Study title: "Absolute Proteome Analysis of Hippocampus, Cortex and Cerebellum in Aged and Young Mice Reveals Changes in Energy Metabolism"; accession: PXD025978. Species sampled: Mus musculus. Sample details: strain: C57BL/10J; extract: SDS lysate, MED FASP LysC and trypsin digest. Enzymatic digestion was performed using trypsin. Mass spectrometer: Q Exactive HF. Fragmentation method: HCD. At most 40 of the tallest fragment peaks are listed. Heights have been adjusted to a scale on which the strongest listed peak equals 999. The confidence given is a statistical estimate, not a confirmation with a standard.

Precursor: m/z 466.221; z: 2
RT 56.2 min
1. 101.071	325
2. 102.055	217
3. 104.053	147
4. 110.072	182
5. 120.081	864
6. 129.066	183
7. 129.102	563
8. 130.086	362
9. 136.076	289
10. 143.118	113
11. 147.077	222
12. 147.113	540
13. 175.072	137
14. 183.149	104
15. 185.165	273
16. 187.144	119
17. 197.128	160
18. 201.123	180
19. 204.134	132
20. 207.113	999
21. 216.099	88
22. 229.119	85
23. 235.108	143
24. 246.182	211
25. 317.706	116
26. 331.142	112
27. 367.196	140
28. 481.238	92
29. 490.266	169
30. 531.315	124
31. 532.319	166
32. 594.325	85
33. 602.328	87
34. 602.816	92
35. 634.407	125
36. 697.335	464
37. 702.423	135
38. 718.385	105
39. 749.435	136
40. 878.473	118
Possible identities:
1) SFCLNYGK, 99%
Modifications: none | Elemental formula: C42H62N10O12S | Protein's organism: Mus musculus | Neutral mass: 930.427 Da | Order not fixed by the main ion series: S1-F2
Peaks accounted for:
207.113: a2+
120.081: F immonium
129.102: y1-H2O+
147.113: y1+
697.335: y6+
130.086: y1-NH3+
136.076: Y immonium
235.108: b2+
367.196: y3+
204.134: y2+
331.142: int. CLN
481.238: y4+
594.325: y5+